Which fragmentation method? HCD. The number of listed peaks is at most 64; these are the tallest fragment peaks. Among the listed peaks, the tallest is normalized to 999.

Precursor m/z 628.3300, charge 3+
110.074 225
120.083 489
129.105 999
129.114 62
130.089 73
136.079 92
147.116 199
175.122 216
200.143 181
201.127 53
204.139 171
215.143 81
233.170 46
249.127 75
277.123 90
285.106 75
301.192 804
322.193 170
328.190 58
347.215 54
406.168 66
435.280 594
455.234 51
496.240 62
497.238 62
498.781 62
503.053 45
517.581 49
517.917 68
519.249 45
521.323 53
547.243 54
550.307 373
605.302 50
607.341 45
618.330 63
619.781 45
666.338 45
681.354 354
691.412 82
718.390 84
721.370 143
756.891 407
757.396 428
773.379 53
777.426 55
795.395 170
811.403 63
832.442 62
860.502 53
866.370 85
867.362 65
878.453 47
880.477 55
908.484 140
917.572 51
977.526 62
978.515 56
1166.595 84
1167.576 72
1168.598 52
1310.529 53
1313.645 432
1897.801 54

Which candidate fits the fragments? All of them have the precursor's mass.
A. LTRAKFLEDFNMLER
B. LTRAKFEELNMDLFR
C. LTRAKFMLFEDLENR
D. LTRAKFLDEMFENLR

Candidate B, LTRAKFEELNMDLFR.

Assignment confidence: highly likely, 90%
Identified fragments: 120.083 imm F; 175.122 y1; 215.143 b2; 322.193 y2; 347.215 internal AKF; 406.168 internal FEE; 435.280 y3; 550.307 y4; 681.354 y5; 721.370 y11(2+); 756.891 y12(2+); 757.396 y12(2+)+i; 795.395 y6; 908.484 y7; 1313.645 y10